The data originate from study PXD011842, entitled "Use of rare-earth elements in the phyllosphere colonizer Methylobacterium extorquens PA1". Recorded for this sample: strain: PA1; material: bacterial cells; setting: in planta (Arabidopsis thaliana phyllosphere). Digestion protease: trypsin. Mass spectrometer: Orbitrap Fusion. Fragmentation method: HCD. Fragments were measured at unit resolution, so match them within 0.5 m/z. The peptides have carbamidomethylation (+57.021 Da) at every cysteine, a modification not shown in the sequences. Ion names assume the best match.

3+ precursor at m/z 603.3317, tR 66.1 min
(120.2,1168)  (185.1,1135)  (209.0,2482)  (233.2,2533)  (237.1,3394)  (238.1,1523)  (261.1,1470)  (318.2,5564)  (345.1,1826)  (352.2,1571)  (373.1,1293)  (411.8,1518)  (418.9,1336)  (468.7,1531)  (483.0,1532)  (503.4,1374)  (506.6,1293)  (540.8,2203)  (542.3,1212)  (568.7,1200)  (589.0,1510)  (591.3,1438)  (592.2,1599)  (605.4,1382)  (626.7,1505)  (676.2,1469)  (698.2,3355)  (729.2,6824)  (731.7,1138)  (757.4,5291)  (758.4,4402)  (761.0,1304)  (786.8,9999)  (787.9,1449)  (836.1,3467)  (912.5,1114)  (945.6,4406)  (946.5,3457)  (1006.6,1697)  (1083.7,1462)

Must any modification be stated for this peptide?
The answer is no.

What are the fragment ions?
729.2 y13^2
786.8 y14^2
836.1 y15^2
237.1 b2
352.2 b3
233.2 b4^2
483.0 b8^2
761.0 b14^2
209.0 a2 or y3^2
120.2 imm. F

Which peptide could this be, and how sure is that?
HVDLRPFVLAGADEIR (98%)

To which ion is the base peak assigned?
m/z 786.8 is identified as y14^2, representing the last 14 residues (DLRPFVLAGADEIR), charge 2+.